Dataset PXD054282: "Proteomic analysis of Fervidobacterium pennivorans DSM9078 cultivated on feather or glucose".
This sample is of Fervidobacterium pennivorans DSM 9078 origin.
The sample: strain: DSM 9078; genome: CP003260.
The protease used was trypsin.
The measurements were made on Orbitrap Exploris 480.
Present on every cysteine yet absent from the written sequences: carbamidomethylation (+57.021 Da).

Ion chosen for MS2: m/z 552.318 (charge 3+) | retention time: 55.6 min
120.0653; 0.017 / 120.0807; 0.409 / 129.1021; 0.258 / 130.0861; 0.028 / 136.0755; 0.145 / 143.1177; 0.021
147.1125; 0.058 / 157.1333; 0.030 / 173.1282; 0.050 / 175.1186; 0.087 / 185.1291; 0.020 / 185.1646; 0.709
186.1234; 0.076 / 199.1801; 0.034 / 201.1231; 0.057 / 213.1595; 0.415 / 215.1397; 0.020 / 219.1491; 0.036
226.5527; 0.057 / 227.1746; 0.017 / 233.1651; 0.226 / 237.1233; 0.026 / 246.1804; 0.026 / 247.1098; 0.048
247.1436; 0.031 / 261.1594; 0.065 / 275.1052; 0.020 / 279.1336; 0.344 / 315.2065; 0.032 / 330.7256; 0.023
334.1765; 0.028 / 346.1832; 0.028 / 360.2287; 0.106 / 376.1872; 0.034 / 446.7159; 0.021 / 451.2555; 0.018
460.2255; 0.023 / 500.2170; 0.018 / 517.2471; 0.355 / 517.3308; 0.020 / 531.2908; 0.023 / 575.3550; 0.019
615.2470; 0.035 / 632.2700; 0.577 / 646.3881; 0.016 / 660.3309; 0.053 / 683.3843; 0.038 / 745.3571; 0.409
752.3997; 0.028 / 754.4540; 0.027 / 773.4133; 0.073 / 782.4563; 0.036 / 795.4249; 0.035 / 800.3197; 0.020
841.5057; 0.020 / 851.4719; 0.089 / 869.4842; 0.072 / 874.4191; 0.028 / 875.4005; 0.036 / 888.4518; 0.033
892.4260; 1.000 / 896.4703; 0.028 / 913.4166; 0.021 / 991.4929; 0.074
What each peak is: 129.1021 -> y1-18, 130.0861 -> y1-17, 136.0755 -> imm(Y), 147.1125 -> y1, 173.1282 -> y3^2, 199.1801 -> a2, 215.1397 -> y4-17^2, 227.1746 -> b2, 246.1804 -> y2, 517.3308 -> y5, 575.3550 -> b5, 795.4249 -> y7, 896.4703 -> y8
Assignment: ILKGYIATYDATVVK [90%]
Calculated mass: 1653.9342 Da | Cleavages seen: 8 of 14 | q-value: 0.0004 | Source protein: Glutamyl-tRNA(Gln) amidotransferase subunit A (gatA, H9UEJ7) | Location: 81-95 | Organism: Fervidobacterium pennivorans | Precursor neutral mass: 1653.932 Da
Probably co-isolated: LVFLDGNGNR, charge 2, m/z 552.79; its peaks: 175.1186 -> y1, 213.1595 -> b2, 346.1832 -> y3, 360.2287 -> b3, 460.2255 -> y4, 517.2471 -> y5, 632.2700 -> y6, 745.3571 -> y7, 892.4260 -> y8, 991.4929 -> y9